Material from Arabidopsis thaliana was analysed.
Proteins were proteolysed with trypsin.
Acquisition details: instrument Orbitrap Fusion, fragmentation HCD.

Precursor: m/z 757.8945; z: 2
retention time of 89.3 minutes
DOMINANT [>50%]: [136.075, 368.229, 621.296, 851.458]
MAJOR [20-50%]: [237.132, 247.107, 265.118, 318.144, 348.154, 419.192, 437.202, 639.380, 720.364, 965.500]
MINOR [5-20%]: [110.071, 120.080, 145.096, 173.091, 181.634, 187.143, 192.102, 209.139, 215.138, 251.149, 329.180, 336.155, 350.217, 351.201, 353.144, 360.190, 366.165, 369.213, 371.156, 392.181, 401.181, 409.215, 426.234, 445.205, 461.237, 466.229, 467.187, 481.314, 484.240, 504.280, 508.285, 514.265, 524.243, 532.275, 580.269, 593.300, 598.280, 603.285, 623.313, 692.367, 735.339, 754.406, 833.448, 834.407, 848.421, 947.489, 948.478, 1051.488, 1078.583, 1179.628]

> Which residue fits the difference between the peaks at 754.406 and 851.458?
Here the gap is 97.052, a match for proline (P) with its residue mass of 97.053.

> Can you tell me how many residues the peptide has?
Length: 14 residues.

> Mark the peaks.
368.229 y3 +HVL
481.314 y4 +I
639.380 y6 +GT
754.406 y7 +D
851.458 y8 +P
426.234 y8++
965.500 y9 +N
1078.583 y10 +L
1179.628 y11 +T
173.091 b2 +AT
336.155 b3 +Y
437.202 b4 +T
350.217 y3-H2O
833.448 y8-H2O
947.489 y9-H2O
948.478 y9-NH3
318.144 b3-H2O
419.192 b4-H2O
532.275 b5-H2O
145.096 a2
187.143 int(TL-CO)
209.139 int(HV-CO)
215.138 int(TL)
237.132 int(HV)
247.107 int(TY-H2O)
251.149 int(IH)
265.118 int(TY)
329.180 int(TLN)
348.154 int(TYT-H2O)
366.165 int(TYT)
371.156 int(PDGT)
409.215 int(GTIH)
484.240 int(PDGTI)
621.296 int(PDGTIH)
110.071 immonium H
136.075 immonium Y

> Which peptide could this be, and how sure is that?
ATYTLNPDGTIHVL (firm)